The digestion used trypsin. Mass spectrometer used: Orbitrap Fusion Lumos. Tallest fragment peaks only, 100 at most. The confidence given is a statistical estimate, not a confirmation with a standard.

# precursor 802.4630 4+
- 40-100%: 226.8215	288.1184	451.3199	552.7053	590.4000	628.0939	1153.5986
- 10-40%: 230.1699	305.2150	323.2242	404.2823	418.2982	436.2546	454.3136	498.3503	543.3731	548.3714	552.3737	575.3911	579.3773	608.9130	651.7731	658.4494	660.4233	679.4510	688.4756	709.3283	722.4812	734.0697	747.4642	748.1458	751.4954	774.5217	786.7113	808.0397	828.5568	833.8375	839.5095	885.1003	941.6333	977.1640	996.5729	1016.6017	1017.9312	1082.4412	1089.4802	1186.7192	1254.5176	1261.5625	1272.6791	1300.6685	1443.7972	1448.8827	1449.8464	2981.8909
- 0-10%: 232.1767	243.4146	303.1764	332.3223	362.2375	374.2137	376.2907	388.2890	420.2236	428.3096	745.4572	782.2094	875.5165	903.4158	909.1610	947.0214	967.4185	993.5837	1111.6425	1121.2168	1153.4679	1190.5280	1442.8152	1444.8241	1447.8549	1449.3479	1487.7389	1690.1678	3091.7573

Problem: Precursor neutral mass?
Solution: It comes to 3205.823 Da, via (m/z − 1.00728) × 4.

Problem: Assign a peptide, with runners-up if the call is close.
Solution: (tmtpro)-LK(tmtpro)K(tmtpro)PLYILATADEETSM(ox)AGAR
Probability: 99%

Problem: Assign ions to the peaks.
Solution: {"303.1764": "y3", "374.2137": "y4", "709.3283": "y7", "967.4185": "y9", "1082.4412": "y10", "1153.4679": "y11", "1254.5176": "y12", "418.2982": "b1", "428.3096": "b3³⁺", "498.3503": "b5³⁺", "828.5568": "b6²⁺", "552.7053": "b6³⁺", "885.1003": "b7²⁺", "590.4000": "b7³⁺", "941.6333": "b8²⁺", "628.0939": "b8³⁺", "977.1640": "b9²⁺", "651.7731": "b9³⁺", "903.4158": "y9-CH4SO", "1089.4802": "y11-CH4SO", "1190.5280": "y12-CH4SO", "1261.5625": "y13-CH4SO", "1487.7389": "y15-CH4SO", "288.1184": "int TAD", "305.2150": "intact tag"}

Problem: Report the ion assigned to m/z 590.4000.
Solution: m/z: 590.4000 | Ion: b7³⁺ | Description: the first 7 residues (LKKPLYI), charge 3+

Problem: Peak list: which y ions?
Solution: y3, y4, y7, y9, y10, y11 and y12.

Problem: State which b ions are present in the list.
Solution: b1, b3, b5, b6, b7, b8 and b9.

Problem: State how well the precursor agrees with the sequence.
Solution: With a calculated m/z of 802.4623, the error comes to +0.8 ppm.